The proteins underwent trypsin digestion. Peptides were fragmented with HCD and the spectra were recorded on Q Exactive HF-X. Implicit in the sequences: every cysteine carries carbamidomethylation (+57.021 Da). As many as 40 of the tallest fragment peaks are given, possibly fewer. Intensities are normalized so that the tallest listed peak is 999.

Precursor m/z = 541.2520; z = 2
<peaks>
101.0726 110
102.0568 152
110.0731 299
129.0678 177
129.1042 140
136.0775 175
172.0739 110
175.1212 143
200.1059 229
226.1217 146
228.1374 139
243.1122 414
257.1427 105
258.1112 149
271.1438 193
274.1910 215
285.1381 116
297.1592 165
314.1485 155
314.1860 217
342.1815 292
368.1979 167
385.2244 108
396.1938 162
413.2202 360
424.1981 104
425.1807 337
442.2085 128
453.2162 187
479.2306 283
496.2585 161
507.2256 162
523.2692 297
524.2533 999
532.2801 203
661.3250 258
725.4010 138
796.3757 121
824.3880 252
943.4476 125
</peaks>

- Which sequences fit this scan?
  AGEYEEVER - high

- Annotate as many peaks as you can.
  661.3250  y5
824.3880  y6
532.2801  y4
129.0678  b2
136.0775  imm. Y
102.0568  imm. E
258.1112  b3
175.1212  y1
101.0726  a2
385.2244  y3-H2O

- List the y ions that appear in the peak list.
  y1, y4, y5 and y6.

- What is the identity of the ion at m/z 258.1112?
  Identity of m/z 258.1112: b3 - the first 3 residues (AGE), charge 1+.

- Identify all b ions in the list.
  b2 and b3.